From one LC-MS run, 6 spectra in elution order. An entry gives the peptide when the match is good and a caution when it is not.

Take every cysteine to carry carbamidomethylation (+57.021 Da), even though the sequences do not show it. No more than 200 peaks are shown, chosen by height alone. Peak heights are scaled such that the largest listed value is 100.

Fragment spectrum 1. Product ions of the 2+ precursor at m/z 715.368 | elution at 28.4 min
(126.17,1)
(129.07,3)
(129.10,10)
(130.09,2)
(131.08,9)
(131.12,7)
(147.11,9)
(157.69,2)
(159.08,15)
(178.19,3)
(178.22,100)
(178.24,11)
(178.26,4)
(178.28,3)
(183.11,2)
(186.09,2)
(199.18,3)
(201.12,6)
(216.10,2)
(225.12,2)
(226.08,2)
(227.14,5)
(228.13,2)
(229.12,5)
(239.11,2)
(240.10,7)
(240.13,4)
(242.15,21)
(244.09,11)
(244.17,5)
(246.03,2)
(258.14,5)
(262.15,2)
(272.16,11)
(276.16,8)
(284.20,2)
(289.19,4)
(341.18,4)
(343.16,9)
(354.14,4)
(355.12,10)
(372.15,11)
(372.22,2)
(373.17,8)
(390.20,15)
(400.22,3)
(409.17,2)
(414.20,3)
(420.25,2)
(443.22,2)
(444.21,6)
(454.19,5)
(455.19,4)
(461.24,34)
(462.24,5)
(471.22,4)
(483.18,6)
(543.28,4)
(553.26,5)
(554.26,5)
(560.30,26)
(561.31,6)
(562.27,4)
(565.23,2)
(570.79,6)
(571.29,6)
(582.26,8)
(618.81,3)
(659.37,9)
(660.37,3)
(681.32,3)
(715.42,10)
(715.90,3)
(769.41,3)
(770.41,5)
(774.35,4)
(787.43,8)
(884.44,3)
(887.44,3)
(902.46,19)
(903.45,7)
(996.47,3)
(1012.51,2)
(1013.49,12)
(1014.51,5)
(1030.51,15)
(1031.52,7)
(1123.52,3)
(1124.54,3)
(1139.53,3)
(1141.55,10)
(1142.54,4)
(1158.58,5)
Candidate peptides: {"SALQQDQVVANEK": "almost certain, 99%"}
Modified residues: none
Elemental formula: C59H100N18O23
Cleavage: one end was not made by the enzyme
Peak labels: 147.11 (y1 +K) | 276.16 (y2 +E) | 390.20 (y3 +N) | 461.24 (y4 +A) | 560.30 (y5 +V) | 659.37 (y6 +V) | 787.43 (y7 +Q) | 902.46 (y8 +D) | 1030.51 (y9 +Q) | 1158.58 (y10 +Q) | 159.08 (b2 +SA) | 272.16 (b3 +L) | 400.22 (b4 +Q) | 129.10 (y1-H2O) | 130.09 (y1-NH3) | 258.14 (y2-H2O) | 373.17 (y3-NH3) | 443.22 (y4-H2O) | 444.21 (y4-NH3) | 543.28 (y5-NH3) | 770.41 (y7-NH3) | 884.44 (y8-H2O) | 1012.51 (y9-H2O) | 1013.49 (y9-NH3) | 1141.55 (y10-NH3) | 570.79 (y10-H2O++) | 131.08 (a2) | 244.17 (a3) | 186.09 (int. AN) | 216.10 (int. QD-CO) | 228.13 (int. QV) | 242.15 (int. LQ) | 244.09 (int. QD) | 343.16 (int. DQV) | 372.15 (int. QQD) | 414.20 (int. VANE) | 471.22 (int. QDQV) | 462.24 (y4 isotope) | 561.31 (y5 isotope) | 571.29 (y10-H2O++ isotope) | 660.37 (y6 isotope) | 903.45 (y8 isotope) | 1031.52 (y9 isotope)

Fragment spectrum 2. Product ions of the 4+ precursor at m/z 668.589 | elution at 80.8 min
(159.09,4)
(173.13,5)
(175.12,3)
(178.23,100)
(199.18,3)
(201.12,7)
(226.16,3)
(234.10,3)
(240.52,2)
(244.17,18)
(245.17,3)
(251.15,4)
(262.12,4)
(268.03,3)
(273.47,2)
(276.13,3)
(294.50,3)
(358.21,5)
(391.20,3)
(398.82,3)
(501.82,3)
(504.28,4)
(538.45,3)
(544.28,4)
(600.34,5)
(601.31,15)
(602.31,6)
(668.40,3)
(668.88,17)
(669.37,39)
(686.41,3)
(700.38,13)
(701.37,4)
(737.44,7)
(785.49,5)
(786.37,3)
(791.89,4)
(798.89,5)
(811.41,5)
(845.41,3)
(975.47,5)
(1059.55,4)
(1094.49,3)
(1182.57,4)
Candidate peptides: {"LSTALHTFDSHKEEVFQVGWNPK via the M+1 peak": "highly likely, 90%"}
Modified residues: none
Elemental formula: C122H180N32O36
Peak labels: 244.17 (y2 +PK) | 358.21 (y3 +N) | 601.31 (y5 +GW) | 700.38 (y6 +V) | 201.12 (b2 +LS) | 798.89 (b14++) | 226.16 (y2-H2O) | 811.41 (y7-NH3) | 173.13 (a2) | 159.09 (imm W) | 245.17 (y2 isotope) | 602.31 (y5 isotope)

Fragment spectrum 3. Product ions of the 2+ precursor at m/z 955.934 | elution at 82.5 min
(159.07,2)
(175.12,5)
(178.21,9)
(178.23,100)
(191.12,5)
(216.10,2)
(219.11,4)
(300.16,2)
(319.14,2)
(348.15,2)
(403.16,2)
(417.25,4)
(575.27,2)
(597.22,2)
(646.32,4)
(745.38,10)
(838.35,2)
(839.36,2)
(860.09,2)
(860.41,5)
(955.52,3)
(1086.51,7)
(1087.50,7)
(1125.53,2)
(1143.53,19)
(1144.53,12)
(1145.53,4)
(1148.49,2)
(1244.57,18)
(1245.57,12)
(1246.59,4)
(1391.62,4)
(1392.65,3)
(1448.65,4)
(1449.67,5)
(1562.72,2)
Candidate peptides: {"AFENGFTGPEDVNDLER via the M+1 peak": "almost certain, 99%"}
Modified residues: none
Elemental formula: C82H120N22O31
Peak labels: 175.12 (y1 +R) | 417.25 (y3 +LE) | 646.32 (y5 +ND) | 745.38 (y6 +V) | 860.41 (y7 +D) | 1086.51 (y9 +PE) | 1143.53 (y10 +G) | 1244.57 (y11 +T) | 1448.65 (y13 +GF) | 1562.72 (y14 +N) | 219.11 (b2 +AF) | 348.15 (b3 +E) | 1125.53 (y10-H2O) | 191.12 (a2) | 319.14 (int. NGF) | 1087.50 (y9 isotope) | 1144.53 (y10 isotope) | 1145.53 (y10 2nd isotope) | 1245.57 (y11 isotope)

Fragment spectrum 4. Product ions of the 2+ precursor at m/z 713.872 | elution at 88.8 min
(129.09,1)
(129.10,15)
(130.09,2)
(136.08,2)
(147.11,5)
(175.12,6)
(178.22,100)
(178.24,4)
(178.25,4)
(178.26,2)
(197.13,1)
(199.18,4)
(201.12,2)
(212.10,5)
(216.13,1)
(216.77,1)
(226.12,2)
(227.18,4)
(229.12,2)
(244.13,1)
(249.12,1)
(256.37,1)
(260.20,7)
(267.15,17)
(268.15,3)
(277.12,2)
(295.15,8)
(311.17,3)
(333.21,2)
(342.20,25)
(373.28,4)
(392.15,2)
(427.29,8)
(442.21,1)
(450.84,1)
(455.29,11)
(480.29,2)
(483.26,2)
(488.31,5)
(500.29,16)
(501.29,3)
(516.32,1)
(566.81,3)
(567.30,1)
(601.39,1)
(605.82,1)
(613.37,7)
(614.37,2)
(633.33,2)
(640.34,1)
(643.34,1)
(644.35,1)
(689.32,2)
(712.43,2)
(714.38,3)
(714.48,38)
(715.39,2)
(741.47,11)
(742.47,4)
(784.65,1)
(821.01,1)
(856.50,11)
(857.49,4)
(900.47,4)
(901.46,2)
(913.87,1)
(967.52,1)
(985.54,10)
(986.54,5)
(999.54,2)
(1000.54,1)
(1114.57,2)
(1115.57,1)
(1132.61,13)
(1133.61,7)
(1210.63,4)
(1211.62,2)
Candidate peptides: {"FFFEDKLPVER": "almost certain, 99%"}
Modified residues: none
Elemental formula: C69H99N15O18
Cleavage: one end was not made by the enzyme
Peak labels: 175.12 (y1 +R) | 500.29 (y4 +PVE) | 613.37 (y5 +L) | 741.47 (y6 +K) | 856.50 (y7 +D) | 985.54 (y8 +E) | 1132.61 (y9 +F) | 566.81 (y9++) | 640.34 (y10++ +F) | 295.15 (b2 +FF) | 442.21 (b3 +F) | 483.26 (y4-NH3) | 967.52 (y8-H2O) | 267.15 (a2) | 392.15 (int. FED) | 268.15 (a2 isotope) | 501.29 (y4 isotope) | 567.30 (y9++ isotope) | 614.37 (y5 isotope) | 742.47 (y6 isotope) | 857.49 (y7 isotope) | 986.54 (y8 isotope) | 1133.61 (y9 isotope)

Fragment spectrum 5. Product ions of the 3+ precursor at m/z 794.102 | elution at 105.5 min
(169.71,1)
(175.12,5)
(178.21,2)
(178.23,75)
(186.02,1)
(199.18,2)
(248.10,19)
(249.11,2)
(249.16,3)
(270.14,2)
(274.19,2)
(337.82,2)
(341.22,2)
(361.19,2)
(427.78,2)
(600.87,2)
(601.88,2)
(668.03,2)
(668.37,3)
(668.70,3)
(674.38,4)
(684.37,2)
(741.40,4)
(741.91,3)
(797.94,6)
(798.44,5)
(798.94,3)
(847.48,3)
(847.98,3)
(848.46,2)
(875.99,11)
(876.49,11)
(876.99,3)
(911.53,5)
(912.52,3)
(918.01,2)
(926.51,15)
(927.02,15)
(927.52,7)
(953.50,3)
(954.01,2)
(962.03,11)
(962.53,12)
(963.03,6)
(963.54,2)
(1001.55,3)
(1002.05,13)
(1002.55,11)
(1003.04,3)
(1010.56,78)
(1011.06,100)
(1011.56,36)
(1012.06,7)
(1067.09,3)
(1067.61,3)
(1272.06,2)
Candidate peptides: {"[+43.0058]-GFLPATGVLNHYRPVAVSPSVR": "more likely than not, 80%"}
Peak labels: 175.12 (y1 +R) | 274.19 (y2 +V) | 911.53 (y9) | 684.37 (y12++ +HYR) | 741.40 (y13++ +N) | 797.94 (y14++ +L) | 847.48 (y15++ +V) | 875.99 (y16++ +G) | 926.51 (y17++ +T) | 1067.09 (y20++ +LPA) | 248.10 (b2 +[+43.0058]-GF) | 361.19 (b3 +L) | 962.03 (b18++) | 1010.56 (b19++ +P) | 918.01 (y17-NH3++) | 1002.05 (y19-NH3++) | 953.50 (b18-NH3++) | 1001.55 (b19-H2O++) | 249.11 (b2 isotope) | 741.91 (y13++ isotope) | 798.44 (y14++ isotope) | 798.94 (y14++ 2nd isotope) | 847.98 (y15++ isotope) | 876.49 (y16++ isotope) | 876.99 (y16++ 2nd isotope) | 927.02 (y17++ isotope) | 927.52 (y17++ 2nd isotope) | 954.01 (b18-NH3++ isotope) | 962.53 (b18++ isotope) | 963.03 (b18++ 2nd isotope) | 963.54 (b18++ 3rd isotope) | 1002.55 (y19-NH3++ isotope) | 1003.04 (y19-NH3++ 2nd isotope) | 1011.06 (b19++ isotope) | 1011.56 (b19++ 2nd isotope) | 1012.06 (b19++ 3rd isotope)

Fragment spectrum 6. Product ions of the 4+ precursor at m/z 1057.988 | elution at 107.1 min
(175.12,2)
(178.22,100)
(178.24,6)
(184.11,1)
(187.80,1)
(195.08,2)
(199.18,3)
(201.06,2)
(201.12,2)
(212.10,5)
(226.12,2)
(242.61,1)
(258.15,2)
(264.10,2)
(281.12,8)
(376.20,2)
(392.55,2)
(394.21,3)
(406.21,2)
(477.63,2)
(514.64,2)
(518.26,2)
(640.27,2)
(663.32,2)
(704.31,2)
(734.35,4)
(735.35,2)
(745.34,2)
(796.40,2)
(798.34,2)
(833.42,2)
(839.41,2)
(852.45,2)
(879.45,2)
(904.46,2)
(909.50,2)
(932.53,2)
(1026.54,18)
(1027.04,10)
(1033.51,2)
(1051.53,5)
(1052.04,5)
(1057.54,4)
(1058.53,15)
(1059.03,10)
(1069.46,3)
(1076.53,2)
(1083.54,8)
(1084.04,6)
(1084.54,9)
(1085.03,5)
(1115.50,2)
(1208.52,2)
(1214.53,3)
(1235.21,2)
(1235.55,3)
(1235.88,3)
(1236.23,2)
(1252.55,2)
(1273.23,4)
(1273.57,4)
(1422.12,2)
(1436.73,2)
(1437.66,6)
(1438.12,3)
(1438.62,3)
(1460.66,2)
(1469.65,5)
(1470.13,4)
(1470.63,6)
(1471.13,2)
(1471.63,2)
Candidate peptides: {"NPSIISAVEIEHPGCSYNPTTESHQDM[+15.9949]LAEAVAQEMQK via the M+1 peak": "about even, 55%"}
Peak labels: 406.21 (y3 +MQK) | 663.32 (y5 +QE) | 734.35 (y6 +A) | 833.42 (y7 +V) | 904.46 (y8 +A) | 1033.51 (y9 +E) | 1469.65 (y26++) | 1235.21 (y33+++) | 212.10 (b2 +NP) | 258.15 (y2-NH3) | 1460.66 (y26-H2O++) | 195.08 (b2-NH3) | 281.12 (b3-H2O) | 394.21 (b4-H2O) | 184.11 (a2) | 735.35 (y6 isotope) | 1235.55 (y33+++ isotope) | 1235.88 (y33+++ 2nd isotope)

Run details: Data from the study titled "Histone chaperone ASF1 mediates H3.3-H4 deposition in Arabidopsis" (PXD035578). Derived from Arabidopsis thaliana. The sample: strain: Col-0; method: IP-MS, 140 min gradient, Orbitrap. Enzymatic digestion was performed using trypsin. Fragmentation: HCD.